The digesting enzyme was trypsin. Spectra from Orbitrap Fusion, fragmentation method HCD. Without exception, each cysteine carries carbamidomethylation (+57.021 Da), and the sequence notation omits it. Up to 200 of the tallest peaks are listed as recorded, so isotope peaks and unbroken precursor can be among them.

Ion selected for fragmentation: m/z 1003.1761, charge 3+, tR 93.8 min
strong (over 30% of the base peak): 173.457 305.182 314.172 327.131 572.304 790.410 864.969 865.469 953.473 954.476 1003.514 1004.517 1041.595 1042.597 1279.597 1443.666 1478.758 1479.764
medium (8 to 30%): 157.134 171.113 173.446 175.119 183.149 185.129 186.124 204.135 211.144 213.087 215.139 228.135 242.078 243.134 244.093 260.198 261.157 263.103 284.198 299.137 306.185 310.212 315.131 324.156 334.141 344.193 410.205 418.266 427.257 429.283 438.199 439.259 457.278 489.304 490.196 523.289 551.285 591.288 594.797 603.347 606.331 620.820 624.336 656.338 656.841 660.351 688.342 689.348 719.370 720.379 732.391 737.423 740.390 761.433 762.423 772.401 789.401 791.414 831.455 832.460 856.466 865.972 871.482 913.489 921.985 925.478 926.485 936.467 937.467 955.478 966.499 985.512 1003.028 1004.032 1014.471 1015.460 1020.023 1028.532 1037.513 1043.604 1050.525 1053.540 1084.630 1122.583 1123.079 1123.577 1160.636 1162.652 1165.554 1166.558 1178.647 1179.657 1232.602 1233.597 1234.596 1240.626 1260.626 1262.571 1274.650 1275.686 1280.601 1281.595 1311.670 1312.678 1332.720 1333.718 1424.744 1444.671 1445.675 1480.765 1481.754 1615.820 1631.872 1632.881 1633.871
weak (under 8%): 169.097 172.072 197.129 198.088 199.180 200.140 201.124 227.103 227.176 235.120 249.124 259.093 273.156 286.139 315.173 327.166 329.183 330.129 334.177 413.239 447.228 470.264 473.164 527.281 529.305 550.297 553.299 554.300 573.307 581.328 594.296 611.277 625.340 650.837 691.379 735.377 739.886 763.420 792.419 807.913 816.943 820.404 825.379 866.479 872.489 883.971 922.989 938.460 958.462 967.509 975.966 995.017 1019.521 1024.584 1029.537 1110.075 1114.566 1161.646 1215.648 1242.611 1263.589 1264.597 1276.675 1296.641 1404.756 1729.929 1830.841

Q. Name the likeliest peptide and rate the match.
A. KGSAIDFAYPDNPPENLHPIVENAITGK
P(correct): 99%
Competing matches: none

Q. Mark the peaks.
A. 204.135 y2+, 305.182 y3+, 418.266 y4+, 489.304 y5+, 603.347 y6+, 732.391 y7+, 831.455 y8+, 1041.595 y10+, 1178.647 y11+, 1631.872 y15+, 864.969 y16++, 921.985 y17++, 186.124 b2+, 273.156 b3+, 344.193 b4+, 457.278 b5+, 572.304 b6+, 719.370 b7+, 790.410 b8+, 953.473 b9+, 1050.525 b10+, 1165.554 b11+, 1279.597 b12+, 201.124 y4-NH3++, 1160.636 y11-H2O+, 1019.521 y19-NH3++, 169.097 b2-NH3+, 327.166 b4-NH3+, 554.300 b6-H2O+, 772.401 b8-H2O+, 1262.571 b12-NH3+, 429.283 a5+, 691.379 a7+, 925.478 a9+, 310.212 int. PIV, 315.131 int. ENA, 324.156 int. PPE, 327.131 int. PDN, 329.183 int. GSAI, 334.141 int. DFA, 438.199 int. NPPE, 447.228 int. AIDF, 490.196 int. YPDN, 551.285 int. PPENL, 553.299 int. PIVEN, 591.288 int. PENLH, 624.336 int. PIVENA, 688.342 int. PPENLH, 306.185 y3+ iso1, 573.307 b6+ iso1, 625.340 int. PIVENA iso1, 689.348 int. PPENLH iso1, 791.414 b8+ iso1, 792.419 b8+ iso2, 832.460 y8+ iso1, 865.469 y16++ iso1, 865.972 y16++ iso2, 866.479 y16++ iso3, 926.485 a9+ iso1, 954.476 b9+ iso1, 955.478 b9+ iso2, 1020.023 y19-NH3++ iso1, 1042.597 y10+ iso1, 1043.604 y10+ iso2, 1161.646 y11-H2O+ iso1, 1162.652 y11-H2O+ iso2, 1166.558 b11+ iso1, 1179.657 y11+ iso1, 1280.601 b12+ iso1, 1281.595 b12+ iso2, 1632.881 y15+ iso1, 1633.871 y15+ iso2

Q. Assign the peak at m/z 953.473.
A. m/z 953.473 is assigned as b9+, that is, the first 9 residues (KGSAIDFAY), charge 1+.